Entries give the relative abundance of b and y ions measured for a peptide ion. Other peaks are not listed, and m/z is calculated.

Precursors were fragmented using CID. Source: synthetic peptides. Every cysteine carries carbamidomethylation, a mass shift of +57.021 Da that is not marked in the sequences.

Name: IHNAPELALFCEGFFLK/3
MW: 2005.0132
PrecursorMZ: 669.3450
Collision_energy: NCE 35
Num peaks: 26
260.20 4 y2
388.21 3 b7^2+
407.27 16 y3
423.73 16 b8^2+
436.23 1 b4
450.72 5 y7^2+
480.27 36 b9^2+
524.25 23 y8^2+
554.33 41 y4
580.79 14 y9^2+
611.36 15 y5
616.31 3 y10^2+
633.82 17 b11^2+
698.34 20 b12^2+
726.85 12 b13^2+
740.40 13 y6
775.41 4 b7
800.38 36 b14^2+
846.45 19 b8
873.92 35 b15^2+
900.43 33 y7
930.46 100 b16^2+
959.53 14 b9
1047.50 28 y8
1106.60 3 b10
1160.58 5 y9

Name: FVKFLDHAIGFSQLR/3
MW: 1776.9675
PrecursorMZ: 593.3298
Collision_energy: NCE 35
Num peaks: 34
175.12 1 y1
247.14 11 b2
261.66 4 b4^2+
288.20 2 y2
375.24 3 b3
410.74 2 y7^2+
416.26 5 y3
444.24 27 b7^2+
446.26 3 y8^2+
479.76 39 b8^2+
503.29 16 y4
514.79 17 y9^2+
522.31 20 b4
536.30 44 b9^2+
564.81 33 b10^2+
572.30 24 y10^2+
628.84 5 y11^2+
635.39 3 b5
638.35 8 b11^2+
650.36 20 y5
681.86 6 b12^2+
702.38 62 y12^2+
707.38 100 y6
745.89 4 b13^2+
750.42 15 b6
766.42 97 y13^2+
802.44 5 b14^2+
815.96 6 y14^2+
820.47 61 y7
887.48 7 b7
891.50 17 y8
958.51 4 b8
1028.56 3 y9
1071.60 1 b9

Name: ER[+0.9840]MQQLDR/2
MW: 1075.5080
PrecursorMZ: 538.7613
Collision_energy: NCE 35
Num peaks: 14
175.12 17 y1
287.14 6 b2
290.15 75 y2
330.18 6 y5^2+
395.70 18 y6^2+
403.23 73 y3
418.18 5 b3
474.24 2 y7^2+
531.29 100 y4
659.35 65 y5
674.29 3 b5
787.38 3 b6
790.39 82 y6
902.40 4 b7

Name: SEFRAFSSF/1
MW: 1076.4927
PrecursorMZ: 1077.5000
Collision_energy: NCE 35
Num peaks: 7
520.25 6 b4
591.29 1 b5
714.36 7 y6
738.36 1 b6
825.39 2 b7
861.43 100 y7
912.42 7 b8

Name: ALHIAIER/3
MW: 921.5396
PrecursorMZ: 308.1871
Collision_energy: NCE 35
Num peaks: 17
175.12 25 y1
185.13 9 b2
209.13 22 y3^2+
218.14 3 b4^2+
244.65 6 y4^2+
253.66 29 b5^2+
301.19 8 y5^2+
304.16 38 y2
322.19 9 b3
369.72 55 y6^2+
374.72 2 b7^2+
417.25 58 y3
426.26 100 y7^2+
435.27 14 b4
488.28 8 y4
506.31 38 b5
601.37 1 y5

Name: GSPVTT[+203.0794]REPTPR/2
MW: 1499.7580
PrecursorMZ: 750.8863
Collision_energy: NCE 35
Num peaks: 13
272.17 5 y2
341.18 1 b4
470.27 99 y4
530.28 1 y7^2+
580.80 8 y8^2+
599.31 9 y5
678.86 13 y10^2+
722.38 1 y11^2+
902.46 5 b7
1031.50 100 b8
1160.59 2 y8
1229.60 4 b10
1326.65 2 b11

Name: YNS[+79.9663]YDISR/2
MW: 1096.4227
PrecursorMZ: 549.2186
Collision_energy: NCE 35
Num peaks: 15
175.12 11 y1
262.15 100 y2
278.11 73 b2
375.24 70 y3
410.67 1 y6^2+
445.11 31 b3
467.69 13 y7^2+
490.26 81 y4
608.18 11 b4
653.33 65 y5
723.20 69 b5
820.32 85 y6
836.29 15 b6
923.32 2 b7
934.37 15 y7

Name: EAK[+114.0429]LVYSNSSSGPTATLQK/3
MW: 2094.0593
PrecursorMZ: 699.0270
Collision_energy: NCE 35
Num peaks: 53
201.09 2 b2
222.12 1 b3^2+
245.16 5 y4^2+
275.17 9 y2
278.66 2 b4^2+
328.19 5 b5^2+
331.20 6 y6^2+
379.72 38 y7^2+
388.26 17 y3
408.23 20 y8^2+
409.72 8 b6^2+
443.22 18 b3
451.75 21 y9^2+
453.24 11 b7^2+
489.30 64 y4
495.27 23 y10^2+
510.26 10 b8^2+
538.78 47 y11^2+
553.78 17 b9^2+
556.31 22 b4
560.34 25 y5
595.80 20 y12^2+
597.29 27 b10^2+
639.32 58 y13^2+
640.81 43 b11^2+
655.38 72 b5
661.39 47 y6
669.32 42 b12^2+
717.85 8 b13^2+
720.85 93 y14^2+
758.44 100 y7
768.37 21 b14^2+
770.39 30 y15^2+
803.89 10 b15^2+
815.46 90 y8
818.44 34 b6
826.93 17 y16^2+
854.41 16 b16^2+
902.49 75 y9
905.47 8 b7
910.95 12 b17^2+
948.00 36 y17^2+
974.98 43 b18^2+
983.52 12 y18^2+
989.53 25 y10
1019.52 10 b8
1076.56 9 y11
1106.55 7 b9
1190.60 3 y12
1193.58 8 b10
1277.63 1 y13
1280.61 5 b11
1337.63 6 b12

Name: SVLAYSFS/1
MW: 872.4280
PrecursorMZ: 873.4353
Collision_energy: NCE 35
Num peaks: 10
253.12 2 y2
300.19 3 b3
340.15 3 y3
371.23 14 b4
503.21 29 y4
534.29 43 b5
574.25 22 y5
621.32 59 b6
687.33 40 y6
768.39 100 b7

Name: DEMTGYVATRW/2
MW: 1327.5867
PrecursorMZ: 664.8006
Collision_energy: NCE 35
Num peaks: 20
205.10 19 y1
245.08 11 b2
361.20 19 y2
376.12 59 b3
462.25 32 y3
477.16 27 b4
533.28 59 y4
534.19 16 b5
542.77 19 y9^2+
562.76 51 b10^2+
632.35 49 y5
697.25 16 b6
795.41 19 y6
796.32 32 b7
852.44 35 y7
867.36 22 b8
953.48 24 y8
968.40 11 b9
1084.52 8 y9
1124.50 100 b10

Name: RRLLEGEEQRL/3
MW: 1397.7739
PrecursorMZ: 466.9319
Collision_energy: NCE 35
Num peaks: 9
334.71 33 b5^2+
363.22 6 b6^2+
416.26 61 y3
427.75 44 b7^2+
430.71 6 y7^2+
492.27 100 b8^2+
545.30 22 y4
556.30 28 b9^2+
731.37 22 y6

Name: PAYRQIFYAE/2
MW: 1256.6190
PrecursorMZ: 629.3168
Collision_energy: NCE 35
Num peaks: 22
219.10 14 y2
332.16 2 b3
365.21 6 b6^2+
382.16 21 y3
438.74 30 b7^2+
463.74 3 y7^2+
488.26 8 b4
520.27 84 b8^2+
529.23 22 y4
545.27 2 y8^2+
555.79 100 b9^2+
580.79 3 y9^2+
616.32 6 b5
642.31 1 y5
729.40 50 b6
770.37 2 y6
876.47 72 b7
926.47 4 y7
1039.54 41 b8
1089.54 5 y8
1110.57 13 b9
1160.57 2 y9